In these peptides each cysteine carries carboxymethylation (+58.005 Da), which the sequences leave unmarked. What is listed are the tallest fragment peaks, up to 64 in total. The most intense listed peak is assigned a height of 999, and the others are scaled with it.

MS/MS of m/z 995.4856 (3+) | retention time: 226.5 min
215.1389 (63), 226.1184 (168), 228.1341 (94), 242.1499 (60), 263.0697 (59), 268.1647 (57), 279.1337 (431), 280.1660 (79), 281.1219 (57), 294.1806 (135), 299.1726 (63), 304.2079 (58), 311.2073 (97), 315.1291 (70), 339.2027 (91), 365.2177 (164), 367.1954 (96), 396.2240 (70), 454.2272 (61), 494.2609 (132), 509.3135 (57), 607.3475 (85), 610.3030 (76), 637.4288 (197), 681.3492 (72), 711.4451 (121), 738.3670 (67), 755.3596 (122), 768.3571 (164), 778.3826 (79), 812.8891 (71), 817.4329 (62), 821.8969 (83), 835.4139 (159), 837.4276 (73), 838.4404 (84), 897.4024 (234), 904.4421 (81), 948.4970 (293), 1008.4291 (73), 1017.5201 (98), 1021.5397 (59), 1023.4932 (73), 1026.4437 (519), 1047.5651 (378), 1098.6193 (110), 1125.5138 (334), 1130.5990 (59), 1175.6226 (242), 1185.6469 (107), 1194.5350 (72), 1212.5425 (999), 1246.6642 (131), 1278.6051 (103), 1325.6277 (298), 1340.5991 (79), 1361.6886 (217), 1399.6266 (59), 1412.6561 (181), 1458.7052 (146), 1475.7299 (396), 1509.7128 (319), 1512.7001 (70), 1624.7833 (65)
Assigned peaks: 226.1184 b3 | 228.1341 internal VQ | 294.1806 y2 | 299.1726 internal VQA | 311.2073 a4 | 315.1291 internal QAD | 339.2027 b4 | 365.2177 y3 | 454.2272 b5 | 494.2609 y4 | 607.3475 y5 | 681.3492 b13^2 | 738.3670 b14^2 | 755.3596 y13^2 | 768.3571 y6 | 778.3826 b15-17^2 | 821.8969 b16-17^2 | 835.4139 b8 | 897.4024 y7 | 948.4970 b9 | 1008.4291 y8-18 | 1026.4437 y8 | 1047.5651 b10 | 1125.5138 y9 | 1175.6226 b11 | 1194.5350 y10-18 | 1212.5425 y10 | 1246.6642 b12 | 1325.6277 y11 | 1361.6886 b13 | 1412.6561 y12 | 1458.7052 b14-17 | 1475.7299 b14 | 1509.7128 y13
Suggested sequence: GPALDLMHIVQADNPSISVEECLEAFK
Estimated confidence: 0.99
Lower-ranked matches: none close
Molecular formula: C130H206N32O44S2 | Theoretical neutral mass: 2983.4307 Da | Matched intensity: 71% | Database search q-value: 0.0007 | From protein: Paraneoplastic antigen Ma2 (PNMA2, F7I4S2) | Residues: 212-238 | Precursor neutral mass: 2983.435 Da | Residues the ladder does not order: G1-A3, L6-H8, F26-K27

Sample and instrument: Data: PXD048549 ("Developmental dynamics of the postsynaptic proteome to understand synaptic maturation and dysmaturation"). Organisms in this study: Callithrix jacchus and Mus musculus. Peptides were generated by digestion with trypsin. Mass spectrometer: Q Exactive HF-X. Fragmentation method: HCD.